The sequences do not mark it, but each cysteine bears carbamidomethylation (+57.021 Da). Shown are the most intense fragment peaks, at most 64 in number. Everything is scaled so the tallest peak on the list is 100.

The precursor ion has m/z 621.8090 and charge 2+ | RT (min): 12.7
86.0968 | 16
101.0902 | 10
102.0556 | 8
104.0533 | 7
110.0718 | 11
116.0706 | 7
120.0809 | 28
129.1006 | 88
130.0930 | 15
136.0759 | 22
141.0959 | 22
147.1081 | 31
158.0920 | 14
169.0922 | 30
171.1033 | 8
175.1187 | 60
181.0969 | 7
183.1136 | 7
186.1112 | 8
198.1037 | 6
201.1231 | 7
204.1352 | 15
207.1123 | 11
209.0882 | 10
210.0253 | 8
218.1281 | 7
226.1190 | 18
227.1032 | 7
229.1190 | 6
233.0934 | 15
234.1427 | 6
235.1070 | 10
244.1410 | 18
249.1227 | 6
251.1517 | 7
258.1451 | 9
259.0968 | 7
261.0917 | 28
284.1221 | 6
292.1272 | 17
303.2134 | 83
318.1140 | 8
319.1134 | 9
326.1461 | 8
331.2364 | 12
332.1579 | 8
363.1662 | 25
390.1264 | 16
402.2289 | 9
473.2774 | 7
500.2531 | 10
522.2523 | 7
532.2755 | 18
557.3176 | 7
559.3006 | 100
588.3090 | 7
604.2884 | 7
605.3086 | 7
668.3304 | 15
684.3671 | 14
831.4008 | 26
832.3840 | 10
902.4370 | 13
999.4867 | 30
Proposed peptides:
1. KDPAYSYDKR (99%)
Modifications: none | Mass error: -0.5 ppm | Intensity explained: 29% | Cleavages seen: 6 of 9 | Protein's organism: Mus musculus | Measured neutral mass: 1241.603 Da
Fragment ions:
175.1187	y1
303.2134	y2
668.3304	y5
831.4008	y6
902.4370	y7
999.4867	y8
500.2531	y8^2+
158.0920	y1-NH3
226.1190	b2-H2O
227.1032	b2-NH3
284.1221	int DPA
332.1579	int PAY
136.0759	immonium Y

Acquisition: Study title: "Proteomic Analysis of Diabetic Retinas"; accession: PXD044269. This one is from Mus musculus. Experimental condition: strain: C57BL/6J; material: retina; extract: global proteome (no glycan enrichment). The digesting enzyme was trypsin. Acquired on LTQ Orbitrap Velos.